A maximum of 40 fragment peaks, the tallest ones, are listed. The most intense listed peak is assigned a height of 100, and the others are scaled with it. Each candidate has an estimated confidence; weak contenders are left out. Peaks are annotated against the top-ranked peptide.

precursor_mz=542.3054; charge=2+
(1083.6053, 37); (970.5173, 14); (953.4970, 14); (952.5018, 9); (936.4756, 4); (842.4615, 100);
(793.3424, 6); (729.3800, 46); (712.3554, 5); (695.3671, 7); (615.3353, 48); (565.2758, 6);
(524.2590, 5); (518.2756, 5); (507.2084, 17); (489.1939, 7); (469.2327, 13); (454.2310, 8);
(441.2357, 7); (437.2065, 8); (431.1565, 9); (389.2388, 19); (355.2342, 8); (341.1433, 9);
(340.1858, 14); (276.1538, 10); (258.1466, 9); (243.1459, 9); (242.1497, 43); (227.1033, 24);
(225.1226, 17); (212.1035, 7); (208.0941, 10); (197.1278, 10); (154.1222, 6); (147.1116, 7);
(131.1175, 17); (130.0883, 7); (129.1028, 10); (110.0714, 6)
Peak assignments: 147.1116: y1 +K, 276.1538: y2 +E, 389.2388: y3 +L, 518.2756: y4 +E, 615.3353: y5 +P, 729.3800: y6 +N, 842.4615: y7 +I, 970.5173: y8 +Q, 242.1497: b2 +LQ, 355.2342: b3 +I, 695.3671: b6 +NPE, 129.1028: y1-H2O, 130.0883: y1-NH3, 258.1466: y2-H2O, 712.3554: y6-NH3, 952.5018: y8-H2O, 953.4970: y8-NH3, 225.1226: b2-NH3, 1083.6053: p, 212.1035: internal NP, 227.1033: internal PE, 340.1858: internal PEL, 341.1433: internal NPE, 454.2310: internal INPE
Candidate peptides:
#1 LQINPELEK - 75%
#2 IQINPELEK - 25%
I/L variants: identical fragment masses.

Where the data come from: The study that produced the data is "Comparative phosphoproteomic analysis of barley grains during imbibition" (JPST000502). The sample: organism: Hordeum vulgare; strain: Golden Promise; material: embryo; extract: phosphopeptide enrichment (HAMMOC, titania). Digestion of the proteins employed trypsin. Data were collected on TripleTOF 5600.